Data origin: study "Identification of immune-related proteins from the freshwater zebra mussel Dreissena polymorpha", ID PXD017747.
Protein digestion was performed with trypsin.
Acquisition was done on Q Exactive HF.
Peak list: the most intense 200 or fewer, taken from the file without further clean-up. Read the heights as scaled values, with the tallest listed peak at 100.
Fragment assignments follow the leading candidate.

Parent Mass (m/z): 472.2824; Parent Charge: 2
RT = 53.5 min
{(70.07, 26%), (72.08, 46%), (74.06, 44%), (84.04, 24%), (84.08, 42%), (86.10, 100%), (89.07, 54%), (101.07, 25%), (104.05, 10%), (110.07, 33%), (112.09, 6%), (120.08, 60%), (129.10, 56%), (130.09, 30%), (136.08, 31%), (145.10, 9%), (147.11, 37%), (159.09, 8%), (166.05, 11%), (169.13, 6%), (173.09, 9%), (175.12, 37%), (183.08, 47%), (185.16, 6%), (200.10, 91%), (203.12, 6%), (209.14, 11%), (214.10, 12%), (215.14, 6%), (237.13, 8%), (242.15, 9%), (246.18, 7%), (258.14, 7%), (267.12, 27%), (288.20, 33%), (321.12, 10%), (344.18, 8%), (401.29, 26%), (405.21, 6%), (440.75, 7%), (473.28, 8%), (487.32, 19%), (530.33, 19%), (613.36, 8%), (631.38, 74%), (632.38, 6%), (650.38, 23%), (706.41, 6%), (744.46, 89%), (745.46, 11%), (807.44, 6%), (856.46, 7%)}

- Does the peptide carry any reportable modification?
  Nope.

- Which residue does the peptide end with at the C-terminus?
  Residue: arginine (R).

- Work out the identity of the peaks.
  175.12 -> y1 +R; 288.20 -> y2 +I; 401.29 -> y3 +L; 530.33 -> y4 +E; 631.38 -> y5 +T; 744.46 -> y6 +I; 200.10 -> b2 +AQ; 613.36 -> y5-H2O; 183.08 -> b2-NH3; 215.14 -> int IT; 242.15 -> int QI; 344.18 -> int ITE; 74.06 -> imm. T; 84.04 -> imm. E-H2O; 86.10 -> imm. L/I; 101.07 -> imm. Q; 112.09 -> imm. R-NH3; 632.38 -> y5 M+1; 745.46 -> y6 M+1

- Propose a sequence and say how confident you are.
  #1 AQITELIR 99%

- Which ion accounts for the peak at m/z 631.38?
  That peak, m/z 631.38, is y5: the last 5 residues (TELIR), charge 1+.